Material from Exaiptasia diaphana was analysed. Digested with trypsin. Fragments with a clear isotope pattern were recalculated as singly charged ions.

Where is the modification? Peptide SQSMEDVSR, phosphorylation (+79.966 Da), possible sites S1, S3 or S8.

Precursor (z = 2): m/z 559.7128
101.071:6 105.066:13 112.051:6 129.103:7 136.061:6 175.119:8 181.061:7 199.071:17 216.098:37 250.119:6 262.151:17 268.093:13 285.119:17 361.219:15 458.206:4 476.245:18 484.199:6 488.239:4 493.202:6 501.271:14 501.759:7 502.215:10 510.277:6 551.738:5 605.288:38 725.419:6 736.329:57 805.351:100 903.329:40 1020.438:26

Agreement with b2 at 216.098 and y7 at 903.329 is found for S3 but not for S1. Localization to S3 is in line with y4 at 476.245, y5 at 605.288 and y6 at 736.329; localization to S8 is not. Site = S3; peptide = SQS[+79.9663]MEDVSR.

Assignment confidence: very strong
Peak annotations: 175.119 y1 +R, 262.151 y2 +S, 361.219 y3 +V, 476.245 y4 +D, 605.288 y5 +E, 736.329 y6 +M, 903.329 y7 +S[+79.9663], 216.098 b2 +SQ, 805.351 y7-H3PO4, 199.071 b2-NH3, 285.119 b3-H3PO4, 101.071 Q immonium